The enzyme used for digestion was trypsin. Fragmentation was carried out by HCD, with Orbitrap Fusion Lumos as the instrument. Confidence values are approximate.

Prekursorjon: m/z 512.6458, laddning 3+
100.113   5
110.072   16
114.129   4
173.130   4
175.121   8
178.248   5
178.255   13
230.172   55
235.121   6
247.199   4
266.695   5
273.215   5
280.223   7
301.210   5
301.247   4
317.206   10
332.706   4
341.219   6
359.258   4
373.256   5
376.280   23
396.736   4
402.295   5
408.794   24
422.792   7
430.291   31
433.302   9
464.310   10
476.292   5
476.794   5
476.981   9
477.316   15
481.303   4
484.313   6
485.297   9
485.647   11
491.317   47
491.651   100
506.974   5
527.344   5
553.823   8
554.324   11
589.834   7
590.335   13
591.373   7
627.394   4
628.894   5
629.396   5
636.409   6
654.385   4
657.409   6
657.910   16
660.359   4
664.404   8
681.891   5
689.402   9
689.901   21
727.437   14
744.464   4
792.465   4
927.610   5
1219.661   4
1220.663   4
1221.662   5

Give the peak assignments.
y1 = 376.280, y2^2+ = 266.695, y4 = 744.464, y7^2+ = 553.823, b1 = 317.206, b2 = 430.291, b3 = 527.344, b4 = 664.404, b4^2+ = 332.706, b5 = 792.465, b5^2+ = 396.736, y3-H2O = 629.396, y4-NH3 = 727.437, a2 = 402.295, a4 = 636.409, precursor-NH3^3+ = 506.974, imm H = 110.072, tag ion = 230.172

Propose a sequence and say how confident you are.
* (+229.16)-SLPHQPDRK(+229.16), very strong

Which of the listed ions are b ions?
b1, b2, b3, b4 and b5.

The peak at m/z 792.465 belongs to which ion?
m/z 792.465 is due to b5, that is, the first 5 residues (SLPHQ), charge 1+.